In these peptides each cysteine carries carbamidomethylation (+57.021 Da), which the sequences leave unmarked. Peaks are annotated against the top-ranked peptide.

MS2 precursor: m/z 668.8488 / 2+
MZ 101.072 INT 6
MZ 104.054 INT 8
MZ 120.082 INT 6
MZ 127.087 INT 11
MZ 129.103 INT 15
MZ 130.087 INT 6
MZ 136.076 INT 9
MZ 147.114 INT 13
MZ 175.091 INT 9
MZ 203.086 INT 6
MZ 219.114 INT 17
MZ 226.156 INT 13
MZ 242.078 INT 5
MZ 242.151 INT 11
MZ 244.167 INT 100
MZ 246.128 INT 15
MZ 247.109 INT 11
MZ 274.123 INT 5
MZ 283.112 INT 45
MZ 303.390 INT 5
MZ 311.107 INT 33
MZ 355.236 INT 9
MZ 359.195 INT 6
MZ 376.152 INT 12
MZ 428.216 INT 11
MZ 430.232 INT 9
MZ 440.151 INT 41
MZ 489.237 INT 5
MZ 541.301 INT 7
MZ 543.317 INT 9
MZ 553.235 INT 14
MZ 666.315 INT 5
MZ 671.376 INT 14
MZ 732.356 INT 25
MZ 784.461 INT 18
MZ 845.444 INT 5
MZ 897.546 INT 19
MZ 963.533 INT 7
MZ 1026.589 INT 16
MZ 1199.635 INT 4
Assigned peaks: {"147.114": "y(1) +K", "244.167": "y(2) +P", "359.195": "y(3) +D", "430.232": "y(4) +A", "543.317": "y(5) +I", "671.376": "y(6) +Q", "784.461": "y(7) +I", "897.546": "y(8) +L", "1026.589": "y(9) +E", "311.107": "b(2) +M[+15.9949]Y", "440.151": "b(3) +E", "553.235": "b(4) +L", "666.315": "b(5) +I", "129.103": "y(1)-H2O", "130.087": "y(1)-NH3", "226.156": "y(2)-H2O", "247.109": "b(2)-CH4SO", "376.152": "b(3)-CH4SO", "489.237": "b(4)-CH4SO", "283.112": "a(2)", "242.151": "int(IQ)", "355.236": "int(LIQ)", "428.216": "int(QIAD)", "101.072": "immonium Q", "104.054": "immonium M", "136.076": "immonium Y"}
Proposed peptide: M[+15.9949]YELIQIADPK
Conf.: confident
Modified residues: oxidation on M1 | Formula: C60H97N13O19S | Calculated mass: 1335.6744 Da | Precursor error: +6.4 ppm | Bond coverage: 9 of 10 | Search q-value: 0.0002 | Taxon: Drosophila melanogaster | Precursor neutral mass: 1335.683 Da

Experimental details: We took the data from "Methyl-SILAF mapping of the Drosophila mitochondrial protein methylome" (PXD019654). Source species: Drosophila melanogaster. enzyme=trypsin. Fragmentation method: HCD.